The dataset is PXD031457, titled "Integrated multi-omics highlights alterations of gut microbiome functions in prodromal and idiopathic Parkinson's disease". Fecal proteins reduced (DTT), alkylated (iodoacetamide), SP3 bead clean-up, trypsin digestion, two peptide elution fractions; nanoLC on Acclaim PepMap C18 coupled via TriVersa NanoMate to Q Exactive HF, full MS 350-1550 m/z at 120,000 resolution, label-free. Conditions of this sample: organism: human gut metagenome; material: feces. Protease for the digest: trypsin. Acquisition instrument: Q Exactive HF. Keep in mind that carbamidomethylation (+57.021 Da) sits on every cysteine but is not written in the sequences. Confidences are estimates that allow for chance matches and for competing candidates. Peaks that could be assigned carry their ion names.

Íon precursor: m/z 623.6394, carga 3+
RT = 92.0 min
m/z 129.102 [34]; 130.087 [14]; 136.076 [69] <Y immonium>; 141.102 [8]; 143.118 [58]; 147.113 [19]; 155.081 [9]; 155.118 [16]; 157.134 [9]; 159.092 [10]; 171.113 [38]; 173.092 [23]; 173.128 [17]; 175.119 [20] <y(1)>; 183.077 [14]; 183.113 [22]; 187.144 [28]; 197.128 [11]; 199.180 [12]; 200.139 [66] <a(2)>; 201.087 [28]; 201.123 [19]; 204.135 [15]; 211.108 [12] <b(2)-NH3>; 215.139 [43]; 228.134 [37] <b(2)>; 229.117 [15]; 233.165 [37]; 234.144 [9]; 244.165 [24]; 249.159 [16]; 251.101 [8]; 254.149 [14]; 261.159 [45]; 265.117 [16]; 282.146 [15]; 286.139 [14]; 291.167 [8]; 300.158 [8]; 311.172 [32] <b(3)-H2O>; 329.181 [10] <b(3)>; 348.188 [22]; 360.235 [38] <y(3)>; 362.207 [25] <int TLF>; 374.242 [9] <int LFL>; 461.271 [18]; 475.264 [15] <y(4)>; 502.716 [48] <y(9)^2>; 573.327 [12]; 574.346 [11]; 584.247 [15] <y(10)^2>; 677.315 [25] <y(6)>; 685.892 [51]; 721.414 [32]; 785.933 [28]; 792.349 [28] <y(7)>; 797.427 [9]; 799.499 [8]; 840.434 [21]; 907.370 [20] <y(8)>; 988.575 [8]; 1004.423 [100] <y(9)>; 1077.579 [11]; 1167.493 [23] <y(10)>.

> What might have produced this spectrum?
NLTLFLYPDDSDDKGR
Confidence in the match: 99%

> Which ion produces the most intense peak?
m/z 1004.423 is identified as y(9), representing the last 9 residues (PDDSDDKGR), charge 1+.

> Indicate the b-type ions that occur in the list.
b2 and b3.

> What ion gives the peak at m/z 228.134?
The ion observed at m/z 228.134 is b(2). It represents the first 2 residues (NL), charge 1+.